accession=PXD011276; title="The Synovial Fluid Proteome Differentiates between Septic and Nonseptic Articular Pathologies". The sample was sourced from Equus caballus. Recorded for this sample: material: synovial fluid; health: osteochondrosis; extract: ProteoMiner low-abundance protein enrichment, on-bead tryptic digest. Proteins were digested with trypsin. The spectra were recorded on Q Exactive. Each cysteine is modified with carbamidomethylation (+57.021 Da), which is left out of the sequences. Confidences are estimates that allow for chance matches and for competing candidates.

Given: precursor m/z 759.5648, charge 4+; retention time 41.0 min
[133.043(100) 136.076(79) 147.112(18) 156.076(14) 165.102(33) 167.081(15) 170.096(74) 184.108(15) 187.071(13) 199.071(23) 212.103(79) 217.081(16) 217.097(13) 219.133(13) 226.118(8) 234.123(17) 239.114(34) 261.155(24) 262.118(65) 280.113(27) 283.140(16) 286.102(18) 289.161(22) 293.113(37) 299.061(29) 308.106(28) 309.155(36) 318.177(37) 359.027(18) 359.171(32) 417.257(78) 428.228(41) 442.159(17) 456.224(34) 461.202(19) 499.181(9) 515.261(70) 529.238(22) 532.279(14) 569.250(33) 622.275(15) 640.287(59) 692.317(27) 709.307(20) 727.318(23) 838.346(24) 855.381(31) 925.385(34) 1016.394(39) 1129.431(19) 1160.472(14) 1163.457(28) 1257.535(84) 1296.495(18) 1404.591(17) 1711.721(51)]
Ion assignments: 133.043 is Imm-C(cam), 136.076 is Imm-Y, 147.112 is y1, 239.114 is b2, 309.155 is internal PPN, 359.171 is internal PNF, 417.257 is y3, 456.224 is internal PPNF, 515.261 is y4-NH3, 532.279 is y4, 569.250 is b5, 622.275 is b6-H2O, 640.287 is b6, 692.317 is y5, 709.307 is b7-H2O, 727.318 is b7, 838.346 is b8-H2O, 855.381 is y6, 1016.394 is b9, 1160.472 is y9, 1163.457 is b10, 1257.535 is y10, 1404.591 is y11
Leading candidate: HTLGCASECFCPPNFPSSMYCDNRK (firm)
Mods: only the fixed ones
Chemical formula: C126H187N37O41S5
Monoisotopic mass: 3034.2289 Da
Precursor error: +0.4 ppm
Protein's organism: Equus caballus
Observed mass: 3034.230 Da